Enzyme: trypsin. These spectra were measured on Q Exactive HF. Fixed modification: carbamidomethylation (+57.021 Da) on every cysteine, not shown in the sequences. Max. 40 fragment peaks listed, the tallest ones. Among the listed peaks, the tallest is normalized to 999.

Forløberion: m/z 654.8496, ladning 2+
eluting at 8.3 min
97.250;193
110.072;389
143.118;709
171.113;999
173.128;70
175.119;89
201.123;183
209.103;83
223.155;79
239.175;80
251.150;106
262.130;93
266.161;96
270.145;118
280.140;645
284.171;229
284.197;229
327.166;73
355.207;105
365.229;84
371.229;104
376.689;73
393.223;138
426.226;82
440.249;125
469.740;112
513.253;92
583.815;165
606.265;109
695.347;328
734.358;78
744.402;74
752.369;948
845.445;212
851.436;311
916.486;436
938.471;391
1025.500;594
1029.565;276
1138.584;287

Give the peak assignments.
imm H = 110.072; a2 = 143.118; b2 = 171.113; internal-LS-CO = 173.128; internal-LS = 201.123; internal-AH = 209.103; y2-H2O = 266.161; y2 = 284.171; b3 = 284.197; y3 = 355.207; b4 = 371.229; y7^2 = 376.689; y8^2 = 426.226; b5-H2O = 440.249; y9^2 = 469.740; y10^2 = 513.253; y6 = 695.347; y7-H2O = 734.358; y7 = 752.369; y8 = 851.436; y9 = 938.471; y10 = 1025.500; y11 = 1138.584

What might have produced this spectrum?
AVLSSVGPNEAHK 0.99

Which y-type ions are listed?
y2, y3, y6, y7, y8, y9, y10 and y11.

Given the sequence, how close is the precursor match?
Calculation gives m/z 654.8490, hence an error of +1.0 ppm.

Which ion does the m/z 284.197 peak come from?
The signal at m/z 284.197 is annotated b3: the first 3 residues (AVL), charge 1+.